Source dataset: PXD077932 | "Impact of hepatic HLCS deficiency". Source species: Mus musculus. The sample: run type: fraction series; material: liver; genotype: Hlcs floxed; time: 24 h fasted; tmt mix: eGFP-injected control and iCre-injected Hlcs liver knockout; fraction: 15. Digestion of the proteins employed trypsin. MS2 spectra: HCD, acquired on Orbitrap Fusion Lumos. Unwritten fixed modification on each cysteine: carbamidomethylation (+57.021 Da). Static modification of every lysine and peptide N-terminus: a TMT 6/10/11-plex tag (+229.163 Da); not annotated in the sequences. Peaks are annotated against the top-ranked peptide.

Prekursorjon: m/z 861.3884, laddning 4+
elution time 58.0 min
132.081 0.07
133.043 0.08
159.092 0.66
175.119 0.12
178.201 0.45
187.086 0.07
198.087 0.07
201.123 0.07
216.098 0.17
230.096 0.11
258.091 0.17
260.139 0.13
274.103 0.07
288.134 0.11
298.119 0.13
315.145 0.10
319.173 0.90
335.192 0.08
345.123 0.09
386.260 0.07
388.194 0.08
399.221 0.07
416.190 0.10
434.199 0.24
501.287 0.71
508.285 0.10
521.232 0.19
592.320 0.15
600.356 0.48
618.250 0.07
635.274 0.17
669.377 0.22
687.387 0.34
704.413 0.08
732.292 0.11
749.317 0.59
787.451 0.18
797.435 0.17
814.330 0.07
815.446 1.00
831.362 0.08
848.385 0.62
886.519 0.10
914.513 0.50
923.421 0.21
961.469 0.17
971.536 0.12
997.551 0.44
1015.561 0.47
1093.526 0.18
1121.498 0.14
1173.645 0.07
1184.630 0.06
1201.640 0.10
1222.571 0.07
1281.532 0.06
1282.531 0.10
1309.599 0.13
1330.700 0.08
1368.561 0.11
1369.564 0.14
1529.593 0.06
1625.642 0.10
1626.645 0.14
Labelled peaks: 815.446 -> b6; 319.173 -> y3; 501.287 -> b3; 159.092 -> imm(W); 848.385 -> y8; 749.317 -> y7; 914.513 -> b7; 600.356 -> b4; 1015.561 -> b8; 997.551 -> b8-H2O; 687.387 -> b5; 434.199 -> y4; 669.377 -> b5-H2O; 521.232 -> y5; 787.451 -> a6; 258.091 -> internal PC; 797.435 -> b6-H2O; 961.469 -> y9; 635.274 -> y6; 216.098 -> internal SQ; 1121.498 -> y10; 1369.564 -> y24-H2O 2+; 1626.645 -> y14 13C; 260.139 -> internal TW-CO; 175.119 -> y1; 732.292 -> y7-NH3; 1368.561 -> y12; 288.134 -> internal TW; 230.096 -> internal PC-CO; 315.145 -> internal WQ; 416.190 -> y4-H2O; 886.519 -> a7; 1625.642 -> y14; 1282.531 -> y11 13C; 1201.640 -> b9; 345.123 -> internal PCS; 831.362 -> y8-NH3; 133.043 -> imm(C(cam)); 274.103 -> internal GDT; 198.087 -> internal SQ-H2O; 1173.645 -> a9; 386.260 -> b2; 201.123 -> internal VT; 618.250 -> y6-NH3; 1281.532 -> y11
Plausible peptides:
  GVDVSQVTWQSQGDTPCSCCIVNNSN[Deamidated]GSR, confident
Chemical formula: C135[13C]4H221N42[15N]O53S3 | Theoretical neutral mass: 3441.5187 Da | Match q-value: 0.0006 | Measured neutral mass: 3441.524 Da | Stretches of unproven order: G1-V2, Q10-T15, P16-C17, G27-S28